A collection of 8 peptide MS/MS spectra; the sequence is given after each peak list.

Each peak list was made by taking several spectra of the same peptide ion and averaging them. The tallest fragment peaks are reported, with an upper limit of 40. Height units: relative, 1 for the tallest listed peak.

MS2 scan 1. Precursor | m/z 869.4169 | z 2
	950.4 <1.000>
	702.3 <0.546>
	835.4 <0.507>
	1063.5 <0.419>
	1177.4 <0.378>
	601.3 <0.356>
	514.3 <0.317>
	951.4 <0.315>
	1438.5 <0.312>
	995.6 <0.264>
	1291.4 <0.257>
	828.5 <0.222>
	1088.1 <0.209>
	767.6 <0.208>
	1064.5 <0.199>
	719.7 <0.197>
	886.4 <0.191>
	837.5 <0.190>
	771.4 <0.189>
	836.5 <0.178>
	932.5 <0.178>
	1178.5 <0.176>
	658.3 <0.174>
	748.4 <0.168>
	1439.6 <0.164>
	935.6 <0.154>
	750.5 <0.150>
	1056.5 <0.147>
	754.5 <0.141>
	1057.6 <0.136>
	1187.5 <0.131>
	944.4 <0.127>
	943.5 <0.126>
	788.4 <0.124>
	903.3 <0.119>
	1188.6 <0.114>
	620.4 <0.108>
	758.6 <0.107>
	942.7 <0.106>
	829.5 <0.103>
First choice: WLFNNLDSM[Oxidation]SPELR
Chance of being right: 99%
Intensity explained: 57% | Protein's organism: Escherichia coli
Peak assignments:
* 514.3 = y4
* 601.3 = y5
* 658.3 = b5-NH3
* 748.4 = y6
* 771.4 = b6-NH3
* 788.4 = b6
* 835.4 = y7
* 836.5 = y7 iso1
* 886.4 = b7-NH3
* 903.3 = b7
* 950.4 = y8
* 951.4 = y8 iso1
* 1063.5 = y9
* 1064.5 = y9 iso1
* 1177.4 = y10
* 1178.5 = y10 iso1
* 1438.5 = y12
* 1439.6 = y12 iso1

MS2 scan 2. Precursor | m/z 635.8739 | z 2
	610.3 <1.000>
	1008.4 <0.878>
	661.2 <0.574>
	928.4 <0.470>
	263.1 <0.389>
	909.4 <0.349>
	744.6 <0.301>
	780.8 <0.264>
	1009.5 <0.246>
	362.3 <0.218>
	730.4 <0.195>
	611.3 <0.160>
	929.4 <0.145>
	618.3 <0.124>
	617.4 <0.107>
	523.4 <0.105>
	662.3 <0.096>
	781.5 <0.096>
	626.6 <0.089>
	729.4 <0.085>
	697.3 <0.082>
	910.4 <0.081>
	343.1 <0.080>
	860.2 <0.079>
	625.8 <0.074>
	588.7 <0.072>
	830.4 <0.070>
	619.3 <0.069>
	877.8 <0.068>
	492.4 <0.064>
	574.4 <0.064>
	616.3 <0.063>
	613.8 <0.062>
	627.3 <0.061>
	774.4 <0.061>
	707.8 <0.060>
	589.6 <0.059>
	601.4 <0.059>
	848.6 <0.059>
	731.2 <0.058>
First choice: TLQPGLSLVVPF
Chance of being right: 99%
Intensity explained: 69% | Protein's organism: Escherichia coli
Peak assignments:
* 263.1 = y2
* 343.1 = b3
* 362.3 = y3
* 574.4 = y5
* 610.3 = b6
* 611.3 = b6 iso1
* 626.6 = prec-H2O^2
* 661.2 = y6
* 662.3 = y6 iso1
* 697.3 = b7
* 774.4 = y7
* 909.4 = b9
* 910.4 = b9 iso1
* 928.4 = y9
* 929.4 = y9 iso1
* 1008.4 = b10
* 1009.5 = b10 iso1

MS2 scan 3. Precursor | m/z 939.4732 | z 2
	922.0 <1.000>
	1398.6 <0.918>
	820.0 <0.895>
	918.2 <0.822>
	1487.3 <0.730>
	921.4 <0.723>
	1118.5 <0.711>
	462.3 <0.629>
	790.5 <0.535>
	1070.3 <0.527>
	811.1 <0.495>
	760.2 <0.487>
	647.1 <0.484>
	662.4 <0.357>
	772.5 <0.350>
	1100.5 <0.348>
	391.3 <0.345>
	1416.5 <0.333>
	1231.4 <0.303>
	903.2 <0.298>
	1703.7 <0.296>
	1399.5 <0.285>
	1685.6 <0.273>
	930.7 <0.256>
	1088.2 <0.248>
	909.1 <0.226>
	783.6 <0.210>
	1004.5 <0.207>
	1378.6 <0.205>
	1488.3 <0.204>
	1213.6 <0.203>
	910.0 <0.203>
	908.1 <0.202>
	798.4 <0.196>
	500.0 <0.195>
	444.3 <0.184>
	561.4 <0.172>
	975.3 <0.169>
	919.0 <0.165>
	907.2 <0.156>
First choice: Q[Gln->pyro-Glu]QPYFLNTLQTVASER
Chance of being right: 99%
Intensity explained: 57% | Protein's organism: Escherichia coli
Peak assignments:
* 391.3 = y3
* 462.3 = y4
* 500.0 = b4
* 561.4 = y5
* 647.1 = b5
* 662.4 = y6
* 760.2 = b6
* 790.5 = y7
* 820.0 = y14^2
* 903.2 = y8
* 975.3 = b8
* 1004.5 = y9
* 1070.3 = b9-H2O
* 1088.2 = b9
* 1118.5 = y10
* 1213.6 = y11-H2O
* 1231.4 = y11
* 1378.6 = y12
* 1398.6 = b12-H2O
* 1416.5 = b12
* 1685.6 = b15-H2O
* 1703.7 = b15

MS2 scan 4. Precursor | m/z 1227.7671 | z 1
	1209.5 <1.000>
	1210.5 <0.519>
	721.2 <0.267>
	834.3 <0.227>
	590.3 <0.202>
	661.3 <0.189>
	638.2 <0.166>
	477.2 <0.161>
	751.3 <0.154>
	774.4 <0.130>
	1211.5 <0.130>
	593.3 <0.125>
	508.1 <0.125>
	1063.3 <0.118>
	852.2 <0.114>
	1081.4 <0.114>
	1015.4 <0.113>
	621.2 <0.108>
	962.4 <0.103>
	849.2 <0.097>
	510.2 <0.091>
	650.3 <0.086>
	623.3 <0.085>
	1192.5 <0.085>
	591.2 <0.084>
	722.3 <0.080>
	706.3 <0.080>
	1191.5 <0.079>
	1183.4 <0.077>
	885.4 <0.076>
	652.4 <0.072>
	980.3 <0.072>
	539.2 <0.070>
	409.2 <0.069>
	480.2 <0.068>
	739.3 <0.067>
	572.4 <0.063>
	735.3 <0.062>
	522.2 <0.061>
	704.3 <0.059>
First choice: VLLQLALTQTK
Chance of being right: 99%
Intensity explained: 51% | Protein's organism: Escherichia coli
Peak assignments:
* 477.2 = y4
* 590.3 = y5
* 591.2 = y5 iso1
* 638.2 = b6
* 661.3 = y6
* 751.3 = b7
* 774.4 = y7
* 834.3 = b8-H2O
* 852.2 = b8
* 962.4 = b9-H2O
* 1015.4 = y9
* 1063.3 = b10-H2O
* 1081.4 = b10
* 1209.5 = prec-H2O

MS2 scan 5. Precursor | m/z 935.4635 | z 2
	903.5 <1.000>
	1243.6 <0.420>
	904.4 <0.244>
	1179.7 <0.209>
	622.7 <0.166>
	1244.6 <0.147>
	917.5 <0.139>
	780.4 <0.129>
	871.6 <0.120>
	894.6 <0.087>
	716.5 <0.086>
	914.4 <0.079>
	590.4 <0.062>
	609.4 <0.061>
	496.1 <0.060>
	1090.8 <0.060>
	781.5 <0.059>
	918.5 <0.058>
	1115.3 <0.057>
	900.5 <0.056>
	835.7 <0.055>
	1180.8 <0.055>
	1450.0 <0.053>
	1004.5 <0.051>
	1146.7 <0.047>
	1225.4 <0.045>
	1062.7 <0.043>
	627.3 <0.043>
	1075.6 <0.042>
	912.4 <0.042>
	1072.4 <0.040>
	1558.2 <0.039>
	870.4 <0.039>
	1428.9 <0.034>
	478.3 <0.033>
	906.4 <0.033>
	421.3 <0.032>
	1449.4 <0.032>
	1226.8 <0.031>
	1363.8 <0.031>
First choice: TVLEALPAASHPM[Oxidation]DVM[Oxidation]R
Chance of being right: 99%
Intensity explained: 40% | Protein's organism: Escherichia coli
Peak assignments:
* 421.3 = y3
* 609.4 = b6-H2O
* 622.7 = y11^2
* 716.5 = b14-H2O^2
* 780.4 = y6
* 781.5 = y6 iso1
* 835.7 = y15^2
* 900.5 = y7-NH3
* 917.5 = y7
* 918.5 = y7 iso1
* 1004.5 = y8
* 1062.7 = a11
* 1075.6 = y9
* 1090.8 = b11
* 1146.7 = y10
* 1243.6 = y11
* 1244.6 = y11 iso1

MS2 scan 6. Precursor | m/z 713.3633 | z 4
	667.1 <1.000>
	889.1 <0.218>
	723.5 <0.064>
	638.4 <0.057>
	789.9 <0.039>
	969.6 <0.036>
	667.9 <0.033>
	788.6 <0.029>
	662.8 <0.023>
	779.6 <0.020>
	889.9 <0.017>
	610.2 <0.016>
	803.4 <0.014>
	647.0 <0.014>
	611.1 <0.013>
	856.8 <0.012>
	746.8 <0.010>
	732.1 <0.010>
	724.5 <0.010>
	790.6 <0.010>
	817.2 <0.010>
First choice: SVPSIEAGNAASHAIGLGQM[Oxidation]NLHGYLAR
Chance of being right: 90%
Intensity explained: 19% | Protein's organism: Escherichia coli
Peak assignments:
* 788.6 = b17^2
* 789.9 = y23^3
* 889.1 = y26^3
* 969.6 = a11

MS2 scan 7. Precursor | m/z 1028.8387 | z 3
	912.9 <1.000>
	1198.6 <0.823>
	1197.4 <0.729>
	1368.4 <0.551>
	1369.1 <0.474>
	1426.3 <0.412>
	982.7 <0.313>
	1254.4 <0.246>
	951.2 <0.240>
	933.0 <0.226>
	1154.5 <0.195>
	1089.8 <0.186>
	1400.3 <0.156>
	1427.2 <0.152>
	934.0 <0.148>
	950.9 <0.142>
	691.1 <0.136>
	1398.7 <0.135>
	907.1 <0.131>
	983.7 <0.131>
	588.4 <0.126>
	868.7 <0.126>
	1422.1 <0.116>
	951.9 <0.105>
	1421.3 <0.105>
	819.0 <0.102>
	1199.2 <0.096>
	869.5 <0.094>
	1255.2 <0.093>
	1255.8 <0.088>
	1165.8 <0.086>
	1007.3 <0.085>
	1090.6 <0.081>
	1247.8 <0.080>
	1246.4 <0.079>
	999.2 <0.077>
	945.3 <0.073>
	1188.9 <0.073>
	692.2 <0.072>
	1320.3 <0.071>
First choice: SFDPMISETLVEVM[Oxidation]NAEGPQLHTNAIPK
Chance of being right: 90%
Intensity explained: 50% | Protein's organism: Escherichia coli
Peak assignments:
* 588.4 = y11^2
* 819.0 = y15^2
* 868.7 = y16^2
* 912.9 = y25^3
* 933.0 = y17^2
* 951.2 = y26^3
* 982.7 = y18^2
* 1089.8 = y20^2
* 1154.5 = y21^2
* 1197.4 = y22^2
* 1254.4 = y23^2
* 1368.4 = y25^2
* 1421.3 = b26^2

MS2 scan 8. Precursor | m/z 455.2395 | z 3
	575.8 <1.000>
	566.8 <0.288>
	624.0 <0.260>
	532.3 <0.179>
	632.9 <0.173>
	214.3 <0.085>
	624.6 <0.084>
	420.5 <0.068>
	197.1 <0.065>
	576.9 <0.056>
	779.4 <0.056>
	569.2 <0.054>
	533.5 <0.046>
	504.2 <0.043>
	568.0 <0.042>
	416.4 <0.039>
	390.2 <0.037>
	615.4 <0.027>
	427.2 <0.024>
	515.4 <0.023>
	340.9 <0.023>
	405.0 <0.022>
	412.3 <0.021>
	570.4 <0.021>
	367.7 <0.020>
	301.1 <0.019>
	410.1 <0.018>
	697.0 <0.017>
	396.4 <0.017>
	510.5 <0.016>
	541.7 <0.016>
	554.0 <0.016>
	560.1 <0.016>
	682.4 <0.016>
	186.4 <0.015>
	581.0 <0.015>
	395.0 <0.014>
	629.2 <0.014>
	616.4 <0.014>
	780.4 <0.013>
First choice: VNSGVKPLDFC[Carbamidomethyl]K
Chance of being right: 99%
Intensity explained: 74% | Protein's organism: Escherichia coli
Peak assignments:
* 197.1 = b2-NH3
* 214.3 = b2
* 390.2 = y6^2
* 532.3 = y9^2
* 566.8 = y10-H2O^2
* 569.2 = y4
* 575.8 = y10^2
* 624.0 = y11-H2O^2
* 632.9 = y11^2
* 779.4 = y6
* 780.4 = y6 iso1

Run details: In terms of species, the sample is from Escherichia coli. Dissociation method: CID. Fragment tolerance: 0.5 m/z.